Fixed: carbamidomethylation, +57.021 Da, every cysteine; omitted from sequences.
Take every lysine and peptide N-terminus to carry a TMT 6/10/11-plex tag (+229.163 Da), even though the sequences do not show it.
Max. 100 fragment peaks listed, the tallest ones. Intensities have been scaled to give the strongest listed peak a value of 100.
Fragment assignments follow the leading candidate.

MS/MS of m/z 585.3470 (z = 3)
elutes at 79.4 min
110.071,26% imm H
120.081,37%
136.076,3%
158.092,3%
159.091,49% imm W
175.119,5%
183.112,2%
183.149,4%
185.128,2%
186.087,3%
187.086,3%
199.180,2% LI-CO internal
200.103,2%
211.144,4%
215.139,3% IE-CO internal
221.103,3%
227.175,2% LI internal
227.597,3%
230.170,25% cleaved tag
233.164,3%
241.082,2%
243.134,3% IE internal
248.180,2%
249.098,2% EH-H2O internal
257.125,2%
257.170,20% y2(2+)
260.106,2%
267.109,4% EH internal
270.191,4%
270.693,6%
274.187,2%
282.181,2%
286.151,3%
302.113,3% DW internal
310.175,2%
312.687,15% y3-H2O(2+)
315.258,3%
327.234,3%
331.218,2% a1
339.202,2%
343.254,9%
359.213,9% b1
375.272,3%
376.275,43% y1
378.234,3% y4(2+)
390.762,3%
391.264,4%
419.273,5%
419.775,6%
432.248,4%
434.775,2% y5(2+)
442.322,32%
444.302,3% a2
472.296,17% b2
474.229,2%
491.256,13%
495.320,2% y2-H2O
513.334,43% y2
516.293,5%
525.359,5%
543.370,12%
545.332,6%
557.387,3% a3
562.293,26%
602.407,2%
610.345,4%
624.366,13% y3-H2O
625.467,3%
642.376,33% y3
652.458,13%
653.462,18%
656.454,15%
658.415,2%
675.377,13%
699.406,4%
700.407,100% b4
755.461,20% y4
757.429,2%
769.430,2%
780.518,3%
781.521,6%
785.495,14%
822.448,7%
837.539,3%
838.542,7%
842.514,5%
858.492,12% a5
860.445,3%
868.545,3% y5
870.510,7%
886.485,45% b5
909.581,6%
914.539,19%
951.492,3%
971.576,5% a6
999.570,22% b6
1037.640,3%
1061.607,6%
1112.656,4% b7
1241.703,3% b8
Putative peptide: ELIDWLIEHK
Chance of being right: 0.99
Modified residues: only the fixed ones; Elemental formula: C77[13C]8H134N16[15N]2O21; Theoretical neutral mass: 1753.0180 Da; Matched intensity: 56%; Measured neutral mass: 1753.019 Da; Order not shown by the fragments: I3-D4

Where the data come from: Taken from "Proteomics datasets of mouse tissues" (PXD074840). Species of origin: Mus musculus. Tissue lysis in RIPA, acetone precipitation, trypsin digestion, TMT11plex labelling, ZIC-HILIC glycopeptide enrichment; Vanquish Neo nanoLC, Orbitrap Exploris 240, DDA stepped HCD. Sample details: strain: C57BL/6N; sex: male and female mixed in TMT set. Protease: trypsin. The measurements used Orbitrap Exploris 240 as the mass spectrometer and HCD for fragmentation.